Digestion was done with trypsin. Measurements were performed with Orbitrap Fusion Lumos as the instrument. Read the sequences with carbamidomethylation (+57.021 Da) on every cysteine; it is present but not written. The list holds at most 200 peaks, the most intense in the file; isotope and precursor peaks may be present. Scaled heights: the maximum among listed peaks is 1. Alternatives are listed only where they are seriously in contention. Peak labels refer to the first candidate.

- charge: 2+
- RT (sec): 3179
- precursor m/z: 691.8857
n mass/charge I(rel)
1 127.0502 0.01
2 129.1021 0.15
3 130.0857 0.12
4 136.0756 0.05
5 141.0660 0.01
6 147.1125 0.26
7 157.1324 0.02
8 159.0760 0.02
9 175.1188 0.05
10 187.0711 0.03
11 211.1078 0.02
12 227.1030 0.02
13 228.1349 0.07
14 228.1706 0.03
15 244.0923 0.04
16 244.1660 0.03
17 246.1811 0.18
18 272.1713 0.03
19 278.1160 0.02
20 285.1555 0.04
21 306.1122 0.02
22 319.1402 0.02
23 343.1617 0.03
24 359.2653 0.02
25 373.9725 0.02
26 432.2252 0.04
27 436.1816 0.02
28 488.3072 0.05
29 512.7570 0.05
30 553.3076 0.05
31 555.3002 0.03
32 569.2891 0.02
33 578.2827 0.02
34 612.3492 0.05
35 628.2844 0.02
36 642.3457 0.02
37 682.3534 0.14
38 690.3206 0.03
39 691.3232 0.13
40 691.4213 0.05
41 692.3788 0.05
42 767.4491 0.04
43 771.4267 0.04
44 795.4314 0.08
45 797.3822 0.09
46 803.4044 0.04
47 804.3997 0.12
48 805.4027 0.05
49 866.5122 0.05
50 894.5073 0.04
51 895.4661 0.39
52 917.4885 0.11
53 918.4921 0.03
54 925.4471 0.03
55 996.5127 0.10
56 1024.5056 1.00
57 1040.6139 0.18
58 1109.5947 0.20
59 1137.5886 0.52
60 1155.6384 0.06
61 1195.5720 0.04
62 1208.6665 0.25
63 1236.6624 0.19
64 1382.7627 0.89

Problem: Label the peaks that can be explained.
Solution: 129.10 is y1-H2O, 130.09 is y1-NH3, 147.11 is y1, 159.08 is AD-CO internal, 187.07 is AD internal, 211.11 is b2-NH3, 228.13 is b2, 228.17 is y2-H2O, 244.09 is QD internal, 246.18 is y2, 343.16 is b3, 359.27 is y3, 488.31 is y4, 512.76 is b9^2, 612.35 is b5, 642.35 is y11^2, 771.43 is y7, 895.47 is b8, 996.51 is a9, 1024.51 is b9, 1040.61 is y9, 1109.59 is a10, 1137.59 is b10, 1155.64 is y10, 1208.67 is a11, 1236.66 is b11, 1382.76 is parent

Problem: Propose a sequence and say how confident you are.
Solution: VQDIRPADEIVK, probability 0.99